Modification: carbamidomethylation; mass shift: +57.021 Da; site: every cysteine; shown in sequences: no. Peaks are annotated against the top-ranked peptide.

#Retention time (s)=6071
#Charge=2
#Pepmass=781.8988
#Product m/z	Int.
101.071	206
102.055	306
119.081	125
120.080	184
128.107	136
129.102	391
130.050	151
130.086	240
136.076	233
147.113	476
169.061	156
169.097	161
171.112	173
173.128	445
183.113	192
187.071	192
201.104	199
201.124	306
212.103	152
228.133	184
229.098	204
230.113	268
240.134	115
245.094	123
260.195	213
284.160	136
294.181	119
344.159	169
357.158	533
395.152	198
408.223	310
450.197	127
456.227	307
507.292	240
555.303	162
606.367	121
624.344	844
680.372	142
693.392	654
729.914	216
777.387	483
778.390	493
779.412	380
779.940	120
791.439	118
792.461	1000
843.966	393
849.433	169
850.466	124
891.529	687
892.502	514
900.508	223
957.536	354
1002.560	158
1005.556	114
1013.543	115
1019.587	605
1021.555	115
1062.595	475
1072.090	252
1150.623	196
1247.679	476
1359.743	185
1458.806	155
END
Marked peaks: {"147.11": "y1", "294.18": "y2", "408.22": "y3", "507.29": "y4", "693.39": "y6", "792.46": "y7", "891.53": "y8", "1019.59": "y9", "1150.62": "y10", "1247.68": "y11", "624.34": "y11++", "187.07": "b2", "129.10": "y1-H2O", "130.09": "y1-NH3", "1002.56": "y9-NH3", "169.06": "b2-H2O", "395.15": "b4-H2O", "102.06": "a1", "228.13": "int(QV)", "357.16": "int(PMQ)", "456.23": "int(PMQV)", "101.07": "Imm-Q", "120.08": "Imm-F"}
Match: EGEPMQVVSVVNFK
Est. probability: 0.99
PTMs: none; Theoretical neutral mass: 1561.7810 Da; Precursor error: +1.3 ppm; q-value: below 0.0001; Residues the ladder does not order: E1-G2, S9-V10

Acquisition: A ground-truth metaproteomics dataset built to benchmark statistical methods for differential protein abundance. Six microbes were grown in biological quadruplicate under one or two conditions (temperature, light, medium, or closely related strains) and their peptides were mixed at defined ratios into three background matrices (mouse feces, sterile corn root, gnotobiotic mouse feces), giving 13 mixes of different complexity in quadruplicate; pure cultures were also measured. Proteolysis: trypsin. Data were collected with HCD fragmentation on Orbitrap Exploris 480.